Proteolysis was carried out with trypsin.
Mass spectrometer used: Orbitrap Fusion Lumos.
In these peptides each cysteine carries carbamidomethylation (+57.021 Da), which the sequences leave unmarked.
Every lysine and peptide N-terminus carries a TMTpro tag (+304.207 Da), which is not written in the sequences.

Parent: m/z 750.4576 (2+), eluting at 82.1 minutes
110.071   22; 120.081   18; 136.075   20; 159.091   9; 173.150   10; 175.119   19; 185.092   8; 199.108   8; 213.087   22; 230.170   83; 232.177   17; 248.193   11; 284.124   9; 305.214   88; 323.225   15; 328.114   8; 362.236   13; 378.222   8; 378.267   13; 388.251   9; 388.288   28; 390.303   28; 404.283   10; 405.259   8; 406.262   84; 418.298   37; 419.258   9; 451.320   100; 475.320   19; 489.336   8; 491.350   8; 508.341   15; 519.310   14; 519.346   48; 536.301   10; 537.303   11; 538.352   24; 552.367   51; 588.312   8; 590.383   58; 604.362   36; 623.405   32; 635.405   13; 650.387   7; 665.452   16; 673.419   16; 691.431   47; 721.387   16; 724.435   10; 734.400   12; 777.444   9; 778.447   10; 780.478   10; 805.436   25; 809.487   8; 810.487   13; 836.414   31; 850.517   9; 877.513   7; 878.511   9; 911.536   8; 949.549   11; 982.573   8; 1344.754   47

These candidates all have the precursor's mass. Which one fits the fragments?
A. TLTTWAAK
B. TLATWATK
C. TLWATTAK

(B)
In terms of matched b and y ions, the counts are 3 for A, 9 for B and 5 for C.

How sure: 99%
Fragment matches:
| m/z | ion |
|---|---|
| 451.320 | y_1 |
| 552.367 | y_2 |
| 623.405 | y_3 |
| 809.487 | y_4 |
| 406.262 | b_1 |
| 519.346 | b_2 |
| 590.383 | b_3 |
| 691.431 | b_4 |
| 877.513 | b_5 |
| 673.419 | b_4-H2O |
| 378.267 | a_1 |
| 491.350 | a_2 |
| 159.091 | W immonium |
| 305.214 | tag ion |